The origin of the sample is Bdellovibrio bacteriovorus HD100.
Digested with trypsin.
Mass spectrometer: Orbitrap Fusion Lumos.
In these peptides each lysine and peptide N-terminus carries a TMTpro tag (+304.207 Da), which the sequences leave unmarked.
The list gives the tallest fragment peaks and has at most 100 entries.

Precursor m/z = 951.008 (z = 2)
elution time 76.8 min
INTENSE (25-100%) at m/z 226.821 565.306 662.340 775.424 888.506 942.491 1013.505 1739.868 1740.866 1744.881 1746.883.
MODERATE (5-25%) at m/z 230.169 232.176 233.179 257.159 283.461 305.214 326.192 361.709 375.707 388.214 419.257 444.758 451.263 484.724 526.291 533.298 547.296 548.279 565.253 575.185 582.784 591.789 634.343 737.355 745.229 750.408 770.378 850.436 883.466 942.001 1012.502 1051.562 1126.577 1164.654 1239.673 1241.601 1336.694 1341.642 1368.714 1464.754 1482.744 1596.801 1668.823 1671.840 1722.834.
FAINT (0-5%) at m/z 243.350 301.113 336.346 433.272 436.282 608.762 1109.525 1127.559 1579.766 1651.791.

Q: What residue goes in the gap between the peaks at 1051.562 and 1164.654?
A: The two peaks differ by 113.092; this matches leucine or isoleucine (L/I), residue mass 113.084.

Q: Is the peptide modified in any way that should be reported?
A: None to report.

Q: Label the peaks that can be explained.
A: {"y(4)": 565.306, "y(6)": 737.355, "y(7)": 850.436, "y(8)": 1013.505, "y(9)": 1126.577, "y(10)": 1239.673, "y(11)": 1368.714, "y(12)": 1482.744, "b(1)": 419.257, "b(2)": 533.298, "b(3)": 662.340, "b(4)": 775.424, "b(5)": 888.506, "b(6)": 1051.562, "b(7)": 1164.654, "b(9)": 1336.694, "b(10)": 1464.754, "y(2)-NH3": 257.159, "y(4)-H2O": 547.296, "y(4)-NH3": 548.279, "a(3)": 634.343, "parent-H2O^2": 942.001, "parent-NH3^2": 942.491, "internal GDQ": 301.113, "intact tag": 305.214}

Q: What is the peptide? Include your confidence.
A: NNELLYLGDQYVR
Probability: 99%
Could also be: none found

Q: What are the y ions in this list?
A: y4, y6, y7, y8, y9, y10, y11 and y12.

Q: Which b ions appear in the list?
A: b1, b2, b3, b4, b5, b6, b7, b9 and b10.

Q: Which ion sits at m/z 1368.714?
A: The signal at m/z 1368.714 corresponds to y(11), namely the last 11 residues (ELLYLGDQYVR), charge 1+.